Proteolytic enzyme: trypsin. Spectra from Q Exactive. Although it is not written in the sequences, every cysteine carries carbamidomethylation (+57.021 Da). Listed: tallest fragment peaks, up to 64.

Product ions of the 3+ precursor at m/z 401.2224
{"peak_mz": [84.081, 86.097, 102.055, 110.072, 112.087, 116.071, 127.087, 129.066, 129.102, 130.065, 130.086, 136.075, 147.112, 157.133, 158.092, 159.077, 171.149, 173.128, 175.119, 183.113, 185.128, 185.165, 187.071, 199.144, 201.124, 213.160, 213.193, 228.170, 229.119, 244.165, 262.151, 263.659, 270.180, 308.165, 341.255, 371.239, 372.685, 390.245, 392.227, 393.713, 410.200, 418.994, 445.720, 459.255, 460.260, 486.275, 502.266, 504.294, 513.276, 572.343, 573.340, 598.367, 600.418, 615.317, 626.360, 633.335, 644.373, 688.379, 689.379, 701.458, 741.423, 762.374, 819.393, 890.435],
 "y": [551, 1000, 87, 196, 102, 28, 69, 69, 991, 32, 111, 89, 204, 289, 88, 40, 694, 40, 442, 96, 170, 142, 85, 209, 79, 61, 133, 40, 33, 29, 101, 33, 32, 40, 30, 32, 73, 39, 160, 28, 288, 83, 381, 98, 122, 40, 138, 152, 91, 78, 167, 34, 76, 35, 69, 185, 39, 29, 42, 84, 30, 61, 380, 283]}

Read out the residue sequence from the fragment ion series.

Neutral mass 1200.645 Da (precursor m/z 401.2224, 3+).

y ladder as read from the C-terminus, with water plus a proton (19.018) as the base:
y1 175.119: +156.101 = R
y2 262.151: +87.032 = S
y3 390.245: +128.094 = K
y4 504.294: +114.049 = N
y5 633.335: +129.041 = E
y6 762.374: +129.039 = E
y7 819.393: +57.019 = G
y8 890.435: +71.042 = A
Between the last y ion and the whole peptide (MH+): 311.22 = an unread stretch

Reading, N- to C-terminus: (311.22 Da)AGEENKSR (unresolved stretches are given as masses).

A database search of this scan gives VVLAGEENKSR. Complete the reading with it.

The gap of 311.22 is VVL, calculated 311.221.
Its calculated mass is 1200.646 Da, and the precursor gives 1200.645.

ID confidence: 99%
Peak labels: 84.081 -> immonium K-NH3; 86.097 -> immonium L/I; 102.055 -> immonium E; 112.087 -> immonium R-NH3; 129.066 -> int. AG; 157.133 -> int. LA-CO; 158.092 -> y1-NH3; 159.077 -> int. GE-CO; 171.149 -> a2; 175.119 -> y1; 185.128 -> int. LA; 185.165 -> int. VL-CO; 187.071 -> int. GE; 199.144 -> b2; 213.160 -> int. VL; 262.151 -> y2; 308.165 -> y5-H2O²⁺; 372.685 -> y6-H2O²⁺; 390.245 -> y3; 410.200 -> y7²⁺; 445.720 -> y8²⁺; 486.275 -> y4-H2O; 502.266 -> y9²⁺; 504.294 -> y4; 615.317 -> y5-H2O; 633.335 -> y5; 762.374 -> y6; 819.393 -> y7; 890.435 -> y8